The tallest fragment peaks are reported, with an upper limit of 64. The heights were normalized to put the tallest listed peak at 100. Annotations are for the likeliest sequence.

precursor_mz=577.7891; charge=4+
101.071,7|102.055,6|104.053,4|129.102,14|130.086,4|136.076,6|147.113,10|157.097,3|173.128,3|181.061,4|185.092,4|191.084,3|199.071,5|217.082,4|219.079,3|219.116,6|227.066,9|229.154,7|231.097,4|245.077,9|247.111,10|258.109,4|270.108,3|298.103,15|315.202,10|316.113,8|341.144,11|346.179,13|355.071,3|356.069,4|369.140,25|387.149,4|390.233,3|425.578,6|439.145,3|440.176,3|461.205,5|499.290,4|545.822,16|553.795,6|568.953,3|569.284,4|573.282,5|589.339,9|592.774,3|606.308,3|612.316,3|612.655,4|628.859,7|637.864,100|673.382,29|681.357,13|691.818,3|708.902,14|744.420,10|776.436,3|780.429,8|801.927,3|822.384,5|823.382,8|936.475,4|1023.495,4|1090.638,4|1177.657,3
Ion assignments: 101.071 -> a1, 102.055 -> Imm-E, 129.102 -> y1-H2O, 130.086 -> y1-NH3, 136.076 -> Imm-Y, 147.113 -> y1, 227.066 -> b2-NH3, 390.233 -> y3, 553.795 -> y9++, 573.282 -> prec-H2O++++, 592.774 -> b10-H2O++, 612.316 -> y15+++, 612.655 -> y15+++ 13C, 681.357 -> y5, 691.818 -> b12-H2O++, 780.429 -> y6
Peptide call: QDTELQEKETPTQVYQKDK
Estimated confidence: high
PTMs: none
Elemental formula: C98H158N26O38
Theoretical neutral mass: 2307.1230 Da
Bonds covered: 6 of 18
Protein's organism: Homo sapiens

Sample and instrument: The sample originates from Homo sapiens. The sample: material: brain; extract: sarkosyl-insoluble fraction; method: label-free LC-MS/MS, Q Exactive Plus. Protein cleavage by trypsin. Fragmentation method: HCD.